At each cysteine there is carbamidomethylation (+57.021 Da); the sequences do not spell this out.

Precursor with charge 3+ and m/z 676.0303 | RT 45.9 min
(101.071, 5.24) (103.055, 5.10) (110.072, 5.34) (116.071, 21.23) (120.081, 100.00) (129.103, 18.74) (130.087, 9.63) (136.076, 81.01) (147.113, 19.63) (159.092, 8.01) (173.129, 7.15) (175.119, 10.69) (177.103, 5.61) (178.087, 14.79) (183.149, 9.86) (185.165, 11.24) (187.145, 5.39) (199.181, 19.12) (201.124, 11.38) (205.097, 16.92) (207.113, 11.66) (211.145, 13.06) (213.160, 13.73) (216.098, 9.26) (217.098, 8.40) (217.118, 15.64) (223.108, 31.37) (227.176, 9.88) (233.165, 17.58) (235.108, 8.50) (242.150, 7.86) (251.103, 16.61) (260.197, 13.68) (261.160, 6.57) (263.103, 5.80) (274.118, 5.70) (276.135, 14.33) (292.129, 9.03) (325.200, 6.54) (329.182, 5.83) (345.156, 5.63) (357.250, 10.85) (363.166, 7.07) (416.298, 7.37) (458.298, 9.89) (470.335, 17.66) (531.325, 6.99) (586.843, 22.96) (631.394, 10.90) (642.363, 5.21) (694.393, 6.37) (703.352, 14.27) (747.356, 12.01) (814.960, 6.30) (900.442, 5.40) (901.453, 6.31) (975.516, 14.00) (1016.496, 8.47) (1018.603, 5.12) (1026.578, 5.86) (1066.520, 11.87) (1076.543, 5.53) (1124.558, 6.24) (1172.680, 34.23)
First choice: YSFGALSQPGPHSVQPLLK, probability 99%
Modified residues: none; Molecular formula: C94H144N24O26; Mass error: +0.3 ppm; Matched intensity: 68%
Identified fragments: 101.071 (imm. Q), 110.072 (imm. H), 120.081 (imm. F), 129.103 (y_1-H2O), 130.087 (y_1-NH3), 136.076 (imm. Y), 147.113 (y_1), 173.129 (internal-LS-CO), 177.103 (internal-FG-CO), 183.149 (internal-PL-CO), 187.145 (y_3²⁺), 199.181 (internal-LL-CO), 201.124 (internal-LS), 205.097 (internal-FG), 207.113 (internal-SF-CO), 211.145 (internal-PL), 216.098 (internal-SQ), 217.098 (internal-SF-H2O), 223.108 (a_2), 227.176 (internal-LL), 235.108 (internal-SF), 242.150 (internal-GAL), 251.103 (b_2), 260.197 (y_2), 274.118 (internal-SFG-H2O), 276.135 (internal-FGA), 292.129 (internal-SFG), 329.182 (internal-LSQ), 363.166 (internal-SFGA), 470.335 (y_4), 586.843 (y_11²⁺), 642.363 (y_12-NH3²⁺), 694.393 (y_13²⁺), 814.960 (y_16²⁺), 1018.603 (y_9), 1172.680 (y_11)

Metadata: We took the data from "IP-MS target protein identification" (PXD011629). Recorded for this sample: material: SDS-PAGE gel band of immunoprecipitate; treatment: immunoprecipitation with monoclonal antibody; extract: antibody pull-down, in-gel digest. Digestion was done with trypsin. Fragmentation = HCD.